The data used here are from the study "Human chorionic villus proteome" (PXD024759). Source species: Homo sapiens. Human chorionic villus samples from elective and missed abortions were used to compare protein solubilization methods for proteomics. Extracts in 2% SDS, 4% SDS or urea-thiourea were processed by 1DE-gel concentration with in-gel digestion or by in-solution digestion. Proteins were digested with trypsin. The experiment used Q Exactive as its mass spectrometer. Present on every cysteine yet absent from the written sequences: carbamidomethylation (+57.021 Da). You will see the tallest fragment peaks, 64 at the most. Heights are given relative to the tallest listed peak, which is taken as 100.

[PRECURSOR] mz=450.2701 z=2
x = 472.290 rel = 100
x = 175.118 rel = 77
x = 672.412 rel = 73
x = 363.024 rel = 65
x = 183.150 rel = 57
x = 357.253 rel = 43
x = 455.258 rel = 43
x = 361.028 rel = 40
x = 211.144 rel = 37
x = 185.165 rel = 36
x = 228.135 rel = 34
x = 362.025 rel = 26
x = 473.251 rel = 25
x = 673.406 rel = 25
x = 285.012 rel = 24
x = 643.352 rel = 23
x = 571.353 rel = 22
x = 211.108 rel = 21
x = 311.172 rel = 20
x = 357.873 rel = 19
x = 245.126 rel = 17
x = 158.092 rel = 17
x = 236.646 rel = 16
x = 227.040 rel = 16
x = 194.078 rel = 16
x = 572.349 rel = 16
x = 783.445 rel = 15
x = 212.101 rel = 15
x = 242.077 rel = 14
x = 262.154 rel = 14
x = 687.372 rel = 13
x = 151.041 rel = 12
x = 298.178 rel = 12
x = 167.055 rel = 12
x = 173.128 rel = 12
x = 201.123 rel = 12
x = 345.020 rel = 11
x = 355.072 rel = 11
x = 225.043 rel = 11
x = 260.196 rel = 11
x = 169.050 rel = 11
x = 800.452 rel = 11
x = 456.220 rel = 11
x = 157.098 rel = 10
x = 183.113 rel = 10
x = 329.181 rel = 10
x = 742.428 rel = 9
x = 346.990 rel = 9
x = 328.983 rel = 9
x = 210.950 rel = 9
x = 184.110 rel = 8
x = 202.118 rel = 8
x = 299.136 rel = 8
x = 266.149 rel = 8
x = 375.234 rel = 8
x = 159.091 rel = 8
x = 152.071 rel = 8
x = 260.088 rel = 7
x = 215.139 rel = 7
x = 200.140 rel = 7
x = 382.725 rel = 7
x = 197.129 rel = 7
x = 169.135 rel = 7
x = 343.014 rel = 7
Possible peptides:
1. VQTVPLSR - 99%
Formula: C39H70N12O12 | Precursor mass error: +2.3 ppm | Matched intensity: 40% | Measured neutral mass: 898.526 Da
Ion assignments: 472.290 [y4], 175.118 [y1], 672.412 [y6], 455.258 [y4-NH3], 228.135 [b2], 571.353 [y5], 211.108 [b2-NH3], 311.172 [b3-H2O], 245.126 [y2-NH3], 158.092 [y1-NH3], 236.646 [y4++], 783.445 [y7-NH3], 262.154 [y2], 298.178 [internal TVP], 800.452 [y7], 329.181 [b3], 375.234 [y3], 200.140 [a2]